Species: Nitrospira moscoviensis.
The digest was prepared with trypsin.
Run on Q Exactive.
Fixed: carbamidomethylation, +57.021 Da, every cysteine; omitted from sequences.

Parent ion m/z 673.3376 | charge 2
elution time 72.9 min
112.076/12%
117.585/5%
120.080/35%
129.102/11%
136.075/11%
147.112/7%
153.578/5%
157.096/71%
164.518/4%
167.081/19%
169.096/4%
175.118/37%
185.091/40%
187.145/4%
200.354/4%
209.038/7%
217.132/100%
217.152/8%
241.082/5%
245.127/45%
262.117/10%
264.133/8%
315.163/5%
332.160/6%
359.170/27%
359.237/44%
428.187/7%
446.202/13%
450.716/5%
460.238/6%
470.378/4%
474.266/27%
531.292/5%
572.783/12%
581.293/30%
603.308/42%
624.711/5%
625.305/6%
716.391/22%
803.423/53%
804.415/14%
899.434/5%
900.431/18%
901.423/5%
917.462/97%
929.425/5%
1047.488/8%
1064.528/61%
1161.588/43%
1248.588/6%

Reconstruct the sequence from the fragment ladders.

Precursor (2+) at m/z 673.3376: neutral mass 1344.661 Da.

Beginning at water plus a proton (19.018), read the y ions from the C-terminus:
y1 175.118: +156.100 = R
y3 359.237: +184.119 = possibly A + L/I
y4 474.266: +115.029 = D
y5 603.308: +129.042 = E
y6 716.391: +113.083 = L/I
y7 803.423: +87.032 = S
y8 917.462: +114.039 = N
y9 1064.528: +147.066 = F
y10 1161.588: +97.060 = P
Delta mass, final y ion to intact peptide (MH+): 184.08 = possibly P + S

Partial sequence: (184.08 Da)PFNSLED(184.119 Da)R. Leu and Ile weigh the same, so both are written L.

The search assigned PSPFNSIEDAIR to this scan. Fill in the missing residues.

- PS: calculated 184.085, observed 184.08
- AI: calculated 184.121, observed 184.119
Peptide mass: 1344.667 Da (calculated).

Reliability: confident
Annotated peaks: 175.118 is y1, 359.237 is y3, 474.266 is y4, 603.308 is y5, 716.391 is y6, 803.423 is y7, 917.462 is y8, 1064.528 is y9, 1161.588 is y10, 581.293 is y10++, 185.091 is b2, 900.431 is y8-NH3, 450.716 is y8-NH3++, 572.783 is y10-NH3++, 167.081 is b2-H2O, 264.133 is b3-H2O, 157.096 is a2, 217.132 is int(PF-CO), 245.127 is int(PF), 262.117 is int(FN), 315.163 is int(NSI), 332.160 is int(SPF), 359.170 is int(PFN), 446.202 is int(SPFN), 120.080 is immonium F